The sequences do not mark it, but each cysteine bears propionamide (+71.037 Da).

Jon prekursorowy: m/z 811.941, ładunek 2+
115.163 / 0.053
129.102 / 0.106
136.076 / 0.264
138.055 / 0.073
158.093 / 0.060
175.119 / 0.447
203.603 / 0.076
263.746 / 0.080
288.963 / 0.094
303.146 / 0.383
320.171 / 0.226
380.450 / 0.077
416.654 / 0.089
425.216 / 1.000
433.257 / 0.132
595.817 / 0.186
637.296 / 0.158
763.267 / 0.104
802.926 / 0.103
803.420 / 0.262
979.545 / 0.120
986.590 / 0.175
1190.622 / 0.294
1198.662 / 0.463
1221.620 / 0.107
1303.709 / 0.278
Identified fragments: 175.119 y1+ +R; 425.216 y3+ +SY; 637.296 y5+ +PD; 1190.622 y10+; 595.817 y10++; 1303.709 y11+ +L; 320.171 b2+ +YR; 433.257 b3+ +L; 986.590 b8+; 1198.662 b10+ +PD; 158.093 y1-NH3+; 303.146 b2-NH3+; 802.926 parent-H2O++; 803.420 parent-NH3++; 136.076 immonium Y
Best match: YRLPNTLKPDSYR
Match confidence: strong
Other possibilities: none close
Explained intensity: 82% | Source protein: Aminopeptidase N (ANPEP, P15144) | Position in protein: 74-86 | Order not shown by the fragments: Y1-R2, P4-K8, P9-D10, S11-Y12

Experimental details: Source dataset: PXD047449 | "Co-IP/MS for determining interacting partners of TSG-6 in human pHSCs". Derived from Homo sapiens. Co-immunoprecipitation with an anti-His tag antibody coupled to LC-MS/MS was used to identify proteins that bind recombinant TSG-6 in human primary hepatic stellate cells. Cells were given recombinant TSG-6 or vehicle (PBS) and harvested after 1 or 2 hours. The sample: material: primary hepatic stellate cells; treatment: vehicle (PBS); time: 1 h; extract: anti-His tag co-immunoprecipitation. Digest: trypsin. MS instrument: Orbitrap Fusion | fragmentation: HCD.